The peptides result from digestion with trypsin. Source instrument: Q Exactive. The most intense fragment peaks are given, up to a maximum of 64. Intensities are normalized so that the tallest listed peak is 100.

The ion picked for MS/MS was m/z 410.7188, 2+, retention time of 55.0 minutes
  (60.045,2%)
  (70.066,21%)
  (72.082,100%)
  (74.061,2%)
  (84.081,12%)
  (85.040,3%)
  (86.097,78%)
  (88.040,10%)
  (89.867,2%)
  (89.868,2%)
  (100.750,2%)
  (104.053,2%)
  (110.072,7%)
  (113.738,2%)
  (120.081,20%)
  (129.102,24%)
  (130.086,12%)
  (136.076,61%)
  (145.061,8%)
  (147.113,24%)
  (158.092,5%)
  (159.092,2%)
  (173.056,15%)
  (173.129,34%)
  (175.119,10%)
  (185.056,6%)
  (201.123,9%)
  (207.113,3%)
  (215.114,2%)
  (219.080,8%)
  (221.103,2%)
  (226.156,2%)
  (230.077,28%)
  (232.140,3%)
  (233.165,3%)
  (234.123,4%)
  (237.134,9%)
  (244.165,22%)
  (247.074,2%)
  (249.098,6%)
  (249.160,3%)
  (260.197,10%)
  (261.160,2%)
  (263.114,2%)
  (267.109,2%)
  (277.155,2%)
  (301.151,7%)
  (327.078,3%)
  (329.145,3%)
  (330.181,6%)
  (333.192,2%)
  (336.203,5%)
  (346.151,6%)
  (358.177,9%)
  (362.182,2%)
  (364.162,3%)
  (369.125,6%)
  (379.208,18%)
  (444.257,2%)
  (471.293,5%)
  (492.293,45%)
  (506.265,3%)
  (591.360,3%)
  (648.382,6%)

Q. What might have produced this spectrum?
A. DGGVLFGR (very strong)

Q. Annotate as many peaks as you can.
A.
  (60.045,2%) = n/a
  (70.066,21%) = n/a
  (72.082,100%) = imm(V)
  (74.061,2%) = n/a
  (84.081,12%) = n/a
  (85.040,3%) = n/a
  (86.097,78%) = imm(L/I)
  (88.040,10%) = a1
  (89.867,2%) = n/a
  (89.868,2%) = n/a
  (100.750,2%) = n/a
  (104.053,2%) = n/a
  (110.072,7%) = n/a
  (113.738,2%) = n/a
  (120.081,20%) = imm(F)
  (129.102,24%) = n/a
  (130.086,12%) = n/a
  (136.076,61%) = n/a
  (145.061,8%) = a2
  (147.113,24%) = n/a
  (158.092,5%) = y1-17
  (159.092,2%) = n/a
  (173.056,15%) = b2
  (173.129,34%) = n/a
  (175.119,10%) = y1
  (185.056,6%) = n/a
  (201.123,9%) = n/a
  (207.113,3%) = n/a
  (215.114,2%) = y2-17
  (219.080,8%) = n/a
  (221.103,2%) = n/a
  (226.156,2%) = n/a
  (230.077,28%) = b3
  (232.140,3%) = y2
  (233.165,3%) = internal LF-28
  (234.123,4%) = n/a
  (237.134,9%) = n/a
  (244.165,22%) = n/a
  (247.074,2%) = n/a
  (249.098,6%) = n/a
  (249.160,3%) = n/a
  (260.197,10%) = n/a
  (261.160,2%) = internal LF
  (263.114,2%) = n/a
  (267.109,2%) = n/a
  (277.155,2%) = n/a
  (301.151,7%) = a4
  (327.078,3%) = n/a
  (329.145,3%) = b4
  (330.181,6%) = n/a
  (333.192,2%) = n/a
  (336.203,5%) = n/a
  (346.151,6%) = n/a
  (358.177,9%) = n/a
  (362.182,2%) = y3-17
  (364.162,3%) = n/a
  (369.125,6%) = n/a
  (379.208,18%) = y3
  (444.257,2%) = n/a
  (471.293,5%) = n/a
  (492.293,45%) = y4
  (506.265,3%) = n/a
  (591.360,3%) = y5
  (648.382,6%) = y6